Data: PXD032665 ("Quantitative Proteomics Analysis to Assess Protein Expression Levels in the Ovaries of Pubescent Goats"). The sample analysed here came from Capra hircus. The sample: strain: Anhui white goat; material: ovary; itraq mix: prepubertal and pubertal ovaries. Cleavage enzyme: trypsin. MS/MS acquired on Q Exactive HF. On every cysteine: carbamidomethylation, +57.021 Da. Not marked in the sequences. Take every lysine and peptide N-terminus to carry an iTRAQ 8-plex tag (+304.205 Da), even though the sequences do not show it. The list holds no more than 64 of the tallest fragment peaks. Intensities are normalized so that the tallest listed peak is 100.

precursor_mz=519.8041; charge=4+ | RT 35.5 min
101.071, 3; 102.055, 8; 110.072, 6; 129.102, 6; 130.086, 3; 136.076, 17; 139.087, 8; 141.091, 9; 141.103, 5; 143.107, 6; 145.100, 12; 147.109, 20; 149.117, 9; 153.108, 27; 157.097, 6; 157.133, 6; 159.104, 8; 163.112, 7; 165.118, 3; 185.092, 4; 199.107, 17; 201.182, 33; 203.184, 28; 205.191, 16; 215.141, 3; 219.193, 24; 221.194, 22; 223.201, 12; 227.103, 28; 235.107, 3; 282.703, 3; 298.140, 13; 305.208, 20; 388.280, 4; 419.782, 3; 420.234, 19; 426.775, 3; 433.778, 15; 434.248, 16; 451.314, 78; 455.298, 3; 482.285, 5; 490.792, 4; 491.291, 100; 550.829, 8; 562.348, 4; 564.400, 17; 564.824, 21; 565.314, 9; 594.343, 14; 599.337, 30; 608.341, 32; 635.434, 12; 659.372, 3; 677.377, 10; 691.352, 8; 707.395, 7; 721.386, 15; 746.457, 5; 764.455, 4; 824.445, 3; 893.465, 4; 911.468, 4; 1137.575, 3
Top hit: EKDFSPEALK
Estimated probability: 99%
Runners-up: none close
Modified residues: only the fixed ones | Formula: C73[13C]21H154N21[15N]3O27 | Error: -7.6 ppm | Source protein: Eukaryotic translation initiation factor 3 subunit H (EIF3H, A0A8C2S966) | Taxon: Capra hircus | Neutral mass: 2075.187 Da | Residues the ladder does not order: P6-E7
Assignments: 491.291 = b3++, 451.314 = y1, 608.341 = b5++, 599.337 = b5-H2O++, 227.103 = internal-PE, 564.824 = b4++, 305.208 = tag ion, 564.400 = y2, 199.107 = internal-PE-CO, 434.248 = b1, 721.386 = b7++, 433.778 = b2++, 298.140 = internal-PEA, 635.434 = y3, 102.055 = immonium E, 157.097 = internal-SP-CO, 482.285 = b3-H2O++, 185.092 = internal-SP, 235.107 = internal-FS, 282.703 = y2++